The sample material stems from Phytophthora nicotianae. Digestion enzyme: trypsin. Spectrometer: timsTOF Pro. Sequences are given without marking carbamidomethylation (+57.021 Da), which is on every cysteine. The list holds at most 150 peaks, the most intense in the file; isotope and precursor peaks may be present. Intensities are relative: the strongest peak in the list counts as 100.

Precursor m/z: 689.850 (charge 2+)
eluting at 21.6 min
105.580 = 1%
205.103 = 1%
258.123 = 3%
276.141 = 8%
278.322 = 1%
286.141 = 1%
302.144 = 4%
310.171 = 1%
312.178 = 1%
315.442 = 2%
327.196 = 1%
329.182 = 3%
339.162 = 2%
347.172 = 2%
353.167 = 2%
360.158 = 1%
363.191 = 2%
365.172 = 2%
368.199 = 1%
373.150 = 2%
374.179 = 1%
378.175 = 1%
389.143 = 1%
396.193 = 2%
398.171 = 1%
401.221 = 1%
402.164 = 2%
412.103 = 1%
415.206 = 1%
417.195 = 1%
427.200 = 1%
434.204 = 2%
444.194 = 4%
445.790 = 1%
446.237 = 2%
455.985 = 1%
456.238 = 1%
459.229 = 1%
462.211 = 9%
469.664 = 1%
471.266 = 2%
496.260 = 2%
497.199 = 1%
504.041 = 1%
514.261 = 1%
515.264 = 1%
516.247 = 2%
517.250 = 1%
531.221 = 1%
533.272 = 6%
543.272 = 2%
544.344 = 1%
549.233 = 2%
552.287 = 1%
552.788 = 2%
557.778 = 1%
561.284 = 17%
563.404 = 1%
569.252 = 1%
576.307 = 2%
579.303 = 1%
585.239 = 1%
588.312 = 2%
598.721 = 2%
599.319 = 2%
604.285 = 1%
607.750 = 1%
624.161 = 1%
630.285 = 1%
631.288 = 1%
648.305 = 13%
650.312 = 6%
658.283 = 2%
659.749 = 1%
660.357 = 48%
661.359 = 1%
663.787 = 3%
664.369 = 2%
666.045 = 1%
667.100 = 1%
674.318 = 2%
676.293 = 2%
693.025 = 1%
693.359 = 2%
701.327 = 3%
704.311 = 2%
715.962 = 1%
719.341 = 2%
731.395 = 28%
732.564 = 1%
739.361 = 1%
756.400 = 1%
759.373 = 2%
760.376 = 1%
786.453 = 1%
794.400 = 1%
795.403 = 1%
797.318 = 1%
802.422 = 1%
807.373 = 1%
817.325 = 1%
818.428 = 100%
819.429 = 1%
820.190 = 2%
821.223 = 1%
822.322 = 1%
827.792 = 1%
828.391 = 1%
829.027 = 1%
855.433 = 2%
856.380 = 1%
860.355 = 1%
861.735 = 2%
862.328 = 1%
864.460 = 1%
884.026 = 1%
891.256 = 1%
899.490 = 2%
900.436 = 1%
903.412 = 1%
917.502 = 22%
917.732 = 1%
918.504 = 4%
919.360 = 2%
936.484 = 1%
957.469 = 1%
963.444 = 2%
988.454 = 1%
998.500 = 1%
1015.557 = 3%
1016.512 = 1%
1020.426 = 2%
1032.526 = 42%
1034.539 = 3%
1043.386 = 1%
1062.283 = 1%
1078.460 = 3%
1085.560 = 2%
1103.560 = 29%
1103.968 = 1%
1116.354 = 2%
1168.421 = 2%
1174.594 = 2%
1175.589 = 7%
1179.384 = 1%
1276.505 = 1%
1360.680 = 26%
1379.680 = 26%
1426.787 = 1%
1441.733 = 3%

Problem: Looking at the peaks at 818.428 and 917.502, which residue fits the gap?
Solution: Here the gap is 99.074, a match for valine (V) with its residue mass of 99.068.

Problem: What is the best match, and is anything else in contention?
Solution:
1) GFAADVSAPTVSEK (confidence 0.99)

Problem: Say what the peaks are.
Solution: 363.191 (y_3+) | 660.357 (y_6+) | 731.395 (y_7+) | 818.428 (y_8+) | 917.502 (y_9+) | 1032.526 (y_10+) | 1103.560 (y_11+) | 552.287 (y_11++) | 1174.594 (y_12+) | 347.172 (b_4+) | 648.305 (b_7+) | 719.341 (b_8+) | 1016.512 (b_11+) | 899.490 (y_9-H2O+) | 1085.560 (y_11-H2O+) | 543.272 (y_11-H2O++) | 258.123 (b_3-H2O+) | 444.194 (b_5-H2O+) | 630.285 (b_7-H2O+) | 701.327 (b_8-H2O+) | 998.500 (b_11-H2O+) | 286.141 (ADV internal) | 631.288 (b_7-H2O+ M+1) | 661.359 (y_6+ M+1) | 819.429 (y_8+ M+1) | 918.504 (y_9+ M+1)

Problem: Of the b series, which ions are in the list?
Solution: b4, b7, b8 and b11.

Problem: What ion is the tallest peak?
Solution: The ion observed at m/z 818.428 is y_8+. It represents the last 8 residues (SAPTVSEK), charge 1+.